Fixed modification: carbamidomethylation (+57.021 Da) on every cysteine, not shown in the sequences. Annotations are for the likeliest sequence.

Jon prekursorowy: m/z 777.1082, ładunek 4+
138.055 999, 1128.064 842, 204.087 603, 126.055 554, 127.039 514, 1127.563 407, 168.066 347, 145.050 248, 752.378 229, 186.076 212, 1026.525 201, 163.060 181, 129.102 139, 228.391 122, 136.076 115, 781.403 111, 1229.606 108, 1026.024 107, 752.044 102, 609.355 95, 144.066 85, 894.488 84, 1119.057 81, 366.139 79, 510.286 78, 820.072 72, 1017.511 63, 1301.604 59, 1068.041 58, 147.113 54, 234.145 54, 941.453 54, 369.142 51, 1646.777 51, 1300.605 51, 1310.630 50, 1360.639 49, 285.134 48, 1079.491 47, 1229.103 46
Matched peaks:
| m/z | ion |
|---|---|
| 147.113 | y1 |
| 510.286 | b4 |
| 609.355 | b5 |
| 781.403 | b7 |
| 894.488 | b8 |
| 129.102 | y1-H2O |
| 138.055 | oxonium HexNAc fragment |
| 144.066 | oxonium HexNAc fragment |
| 168.066 | oxonium HexNAc-2H2O |
| 186.076 | oxonium HexNAc-H2O |
| 204.087 | oxonium HexNAc |
| 366.139 | oxonium HexHexNAc |
| 752.044 | Y1+++ |
| 1026.024 | Y0++ |
| 1127.563 | Y1++ |
| 1229.103 | Y2++ |
| 285.134 | int FH |
| 752.378 | Y1+++ isotope |
| 1026.525 | Y0++ isotope |
| 1128.064 | Y1++ isotope |
| 1229.606 | Y2++ isotope |
Sequence: KMIHVGDLPFHN(HexNAc2Hex4)GTEVEK (0.90)
Mass error: +1.0 ppm | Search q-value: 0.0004 | Neutral mass: 3104.404 Da | Residues the ladder does not order: K1-H4, G6-D7, P9-E17

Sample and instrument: The study covers Spodoptera frugiperda and Trichoplusia ni. The digesting enzyme was trypsin. Which instrument? Orbitrap Exploris 480.